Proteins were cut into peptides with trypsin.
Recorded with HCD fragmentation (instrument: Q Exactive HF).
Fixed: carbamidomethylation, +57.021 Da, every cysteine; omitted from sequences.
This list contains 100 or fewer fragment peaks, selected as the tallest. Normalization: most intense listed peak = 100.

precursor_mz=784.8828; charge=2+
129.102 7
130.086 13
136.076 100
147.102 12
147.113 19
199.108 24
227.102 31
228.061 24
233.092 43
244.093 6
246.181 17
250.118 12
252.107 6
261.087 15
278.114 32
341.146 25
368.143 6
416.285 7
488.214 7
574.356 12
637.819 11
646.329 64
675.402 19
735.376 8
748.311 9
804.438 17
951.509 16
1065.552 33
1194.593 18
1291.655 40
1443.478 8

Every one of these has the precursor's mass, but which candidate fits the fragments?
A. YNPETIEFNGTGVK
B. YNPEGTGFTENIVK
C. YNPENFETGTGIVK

C; YNPENFETGTGIVK.

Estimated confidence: very strong, 99%
Marked peaks: 147.11 y1; 246.18 y2; 416.29 y4; 574.36 y6; 675.40 y7; 804.44 y8; 951.51 y9; 1065.55 y10; 1194.59 y11; 1291.66 y12; 646.33 y12++; 278.11 b2; 129.10 y1-H2O; 130.09 y1-NH3; 637.82 y12-NH3++; 261.09 b2-NH3; 250.12 a2; 199.11 PE-CO internal; 227.10 PE internal; 244.09 EN internal; 341.15 NPE internal; 488.21 PENF internal; 136.08 Imm-Y